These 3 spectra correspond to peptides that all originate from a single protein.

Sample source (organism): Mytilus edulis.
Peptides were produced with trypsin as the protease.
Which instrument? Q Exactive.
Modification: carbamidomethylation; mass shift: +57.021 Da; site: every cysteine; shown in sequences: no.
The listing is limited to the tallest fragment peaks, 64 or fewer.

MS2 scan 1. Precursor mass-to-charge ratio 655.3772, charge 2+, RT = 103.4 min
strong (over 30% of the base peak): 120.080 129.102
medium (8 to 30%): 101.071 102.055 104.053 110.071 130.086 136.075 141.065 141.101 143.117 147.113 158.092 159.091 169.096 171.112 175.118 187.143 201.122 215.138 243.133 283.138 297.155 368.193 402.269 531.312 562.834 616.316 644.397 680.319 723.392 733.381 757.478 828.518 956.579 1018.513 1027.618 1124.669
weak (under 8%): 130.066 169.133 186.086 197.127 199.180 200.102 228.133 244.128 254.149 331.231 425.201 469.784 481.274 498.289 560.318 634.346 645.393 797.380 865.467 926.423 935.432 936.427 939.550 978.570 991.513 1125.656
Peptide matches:
1. NAPAQAILEAALK, 99%
Peak labels: {"Q immonium": 101.071, "E immonium": 102.055, "y1-18": 129.102, "y1-17": 130.086, "y1": 147.113, "a2": 158.092, "b2": 186.086, "b3": 283.138, "internal PAQ": 297.155, "y3": 331.231, "internal APAQ": 368.193, "y4": 402.269, "y9-18^2": 469.784, "internal PAQAI": 481.274, "y5": 531.312, "y11^2": 562.834, "y6": 644.397, "y7": 757.478, "y8": 828.518, "y9-17": 939.550, "y9": 956.579, "y10": 1027.618, "y11": 1124.669}

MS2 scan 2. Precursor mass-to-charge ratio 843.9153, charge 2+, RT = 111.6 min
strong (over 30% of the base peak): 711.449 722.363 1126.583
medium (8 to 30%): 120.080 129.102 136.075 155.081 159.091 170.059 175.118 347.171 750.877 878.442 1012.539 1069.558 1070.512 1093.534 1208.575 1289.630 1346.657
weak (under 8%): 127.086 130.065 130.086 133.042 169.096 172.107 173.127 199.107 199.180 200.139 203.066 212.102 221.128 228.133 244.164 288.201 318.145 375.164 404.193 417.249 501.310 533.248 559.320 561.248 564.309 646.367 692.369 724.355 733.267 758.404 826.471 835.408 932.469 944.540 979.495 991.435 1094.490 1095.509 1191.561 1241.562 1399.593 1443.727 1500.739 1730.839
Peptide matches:
1. WGPGYGGGEDPLNVLR, 99%
Peak labels: {"internal GP-28": 127.086, "Y immonium": 136.075, "internal GP": 155.081, "W immonium": 159.091, "y1": 175.118, "internal LN-28": 200.139, "internal GPG": 212.102, "internal LN": 228.133, "y2": 288.201, "internal PGY": 318.145, "internal GPGY": 375.164, "y4": 501.310, "a5": 533.248, "b5": 561.248, "y6": 711.449, "y14^2": 722.363, "y15^2": 750.877, "y7": 826.471, "parent-17^2": 835.408, "y9": 1012.539, "y10": 1069.558, "y11": 1126.583, "y12": 1289.630, "y13": 1346.657, "y14": 1443.727, "y15": 1500.739}

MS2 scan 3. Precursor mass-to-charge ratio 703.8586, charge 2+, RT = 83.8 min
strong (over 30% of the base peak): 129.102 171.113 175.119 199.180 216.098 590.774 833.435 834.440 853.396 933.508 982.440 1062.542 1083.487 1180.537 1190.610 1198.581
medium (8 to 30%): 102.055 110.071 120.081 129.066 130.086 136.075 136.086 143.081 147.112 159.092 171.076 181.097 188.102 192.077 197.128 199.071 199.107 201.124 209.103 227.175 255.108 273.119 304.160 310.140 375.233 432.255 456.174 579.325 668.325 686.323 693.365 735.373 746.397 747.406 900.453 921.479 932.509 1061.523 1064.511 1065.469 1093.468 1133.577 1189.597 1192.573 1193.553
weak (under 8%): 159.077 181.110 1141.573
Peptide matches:
1. LLPTECNFGSLR, 99%
Peak labels: {"E immonium": 102.055, "F immonium": 120.081, "y1": 175.119, "a2": 199.180, "b2": 227.175, "y3": 375.233, "y4": 432.255, "y5": 579.325, "y10^2": 590.774, "y6": 693.365, "y7": 853.396, "y8": 982.440, "y9-18": 1065.469, "y9": 1083.487, "y10": 1180.537}

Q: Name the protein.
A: Diacylglycerol kinase (MEDL_54357, A0A8S3UFB3).

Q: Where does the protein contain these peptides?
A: LLPTECNFGSLR (196-207), NAPAQAILEAALK (330-342), WGPGYGGGEDPLNVLR (697-712).

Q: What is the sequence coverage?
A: 4% coverage, from 41 of 956 residues.